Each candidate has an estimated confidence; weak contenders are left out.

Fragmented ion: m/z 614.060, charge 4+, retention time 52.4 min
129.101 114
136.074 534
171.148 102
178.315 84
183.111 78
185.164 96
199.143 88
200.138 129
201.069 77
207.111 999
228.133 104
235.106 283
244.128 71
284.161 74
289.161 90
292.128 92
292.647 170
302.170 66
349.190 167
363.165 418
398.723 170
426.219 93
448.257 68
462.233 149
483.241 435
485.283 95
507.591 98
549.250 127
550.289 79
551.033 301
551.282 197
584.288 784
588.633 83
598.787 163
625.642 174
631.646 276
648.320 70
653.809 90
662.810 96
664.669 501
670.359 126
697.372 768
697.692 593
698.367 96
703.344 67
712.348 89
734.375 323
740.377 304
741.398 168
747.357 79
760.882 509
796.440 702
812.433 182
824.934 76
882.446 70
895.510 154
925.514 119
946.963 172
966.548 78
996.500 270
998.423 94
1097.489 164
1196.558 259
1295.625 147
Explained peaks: a2 at 207.111, y5 at 584.288, y6 at 697.372, y7 at 796.440, y19 3+ at 697.692, imm(Y) at 136.074, y14 2+ at 760.882, y18 3+ at 664.669, y4 at 483.241, b3 at 363.165, y20 3+ at 740.377, b2 at 235.106, y17 3+ at 631.646, y18 2+ at 996.500, y17 2+ at 946.963, y5 2+ at 292.647, y7 2+ at 398.723, y6 2+ at 349.190, y8 at 895.510, b4 at 462.233, internal QV-CO at 200.138, internal QV at 228.133, internal VV-CO at 171.148, y14 3+ at 507.591, y3 at 426.219, internal YQ at 292.128, y2 at 289.161, internal VV at 199.143, y16 3+ at 588.633, y15 3+ at 550.289, y9 at 966.548, y15 2+ at 824.934, internal DK at 244.128, y16 2+ at 882.446, y8 2+ at 448.257
Candidates, best first:
  AYQVVEDKPTGAC[+125.0477]AVVITGHNR (99%)
Modifications: N-ethylmaleimide on C13 | Elemental formula: C106H169N31O34S | Matched intensity: 72% | Bonds covered: 15 of 21 | Residues the ladder does not order: A1-Y2, P9-C13, N21-R22

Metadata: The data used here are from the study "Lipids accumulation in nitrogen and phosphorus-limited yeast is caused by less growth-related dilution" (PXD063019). Species in the dataset: Yarrowia lipolytica and Rhodotorula toruloides. Recorded for this sample: strain: IFO0880; material: cells; method: label-free data-dependent acquisition, Orbitrap Fusion Lumos. Proteins were digested with trypsin. Ions fragmented via HCD.